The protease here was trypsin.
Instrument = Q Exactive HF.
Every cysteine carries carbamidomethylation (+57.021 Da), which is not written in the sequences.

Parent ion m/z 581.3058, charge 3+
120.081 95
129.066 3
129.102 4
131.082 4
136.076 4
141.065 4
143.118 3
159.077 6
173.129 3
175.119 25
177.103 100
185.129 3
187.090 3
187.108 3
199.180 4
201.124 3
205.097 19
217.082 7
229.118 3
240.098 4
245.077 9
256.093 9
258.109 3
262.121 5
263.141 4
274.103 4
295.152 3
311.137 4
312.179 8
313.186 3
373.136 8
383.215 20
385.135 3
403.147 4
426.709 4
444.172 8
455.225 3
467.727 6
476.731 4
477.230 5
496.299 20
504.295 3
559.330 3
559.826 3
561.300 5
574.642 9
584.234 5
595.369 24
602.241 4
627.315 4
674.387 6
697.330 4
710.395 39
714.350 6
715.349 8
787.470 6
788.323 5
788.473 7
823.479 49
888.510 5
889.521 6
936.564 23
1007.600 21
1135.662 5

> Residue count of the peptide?
16 residues long.

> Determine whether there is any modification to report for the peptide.
No modifications to list.

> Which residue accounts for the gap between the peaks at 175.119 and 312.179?
Here the gap is 137.060, a match for histidine (H) with its residue mass of 137.059.

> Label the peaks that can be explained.
y1+ +R = 175.119, y2+ +H = 312.179, y3+ +A = 383.215, y4+ +L = 496.299, y5+ +V = 595.369, y6+ +D = 710.395, y7+ +I = 823.479, y8+ +I = 936.564, y9+ +A = 1007.600, y10+ +Q = 1135.662, b2+ +GF = 205.097, b3+ +G = 262.121, y2-NH3+ = 295.152, y10-H2O++ = 559.330, y10-NH3++ = 559.826, b8-H2O+ = 788.323, a2+ = 177.103, int GT-CO = 131.082, int GT-H2O = 141.065, int GT = 159.077, int AI = 185.129, int ID-CO = 201.124, int TD = 217.082, int ID = 229.118, int EQ-H2O = 240.098, int DE = 245.077, int GTD-H2O = 256.093, int EQ = 258.109, int GTD = 274.103, int QAI = 313.186, int DEQ = 373.136, int GTDE = 403.147, int DEQA = 444.172, Imm-F = 120.081

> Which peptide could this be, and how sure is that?
GFGTDEQAIIDVLAHR, probability 99%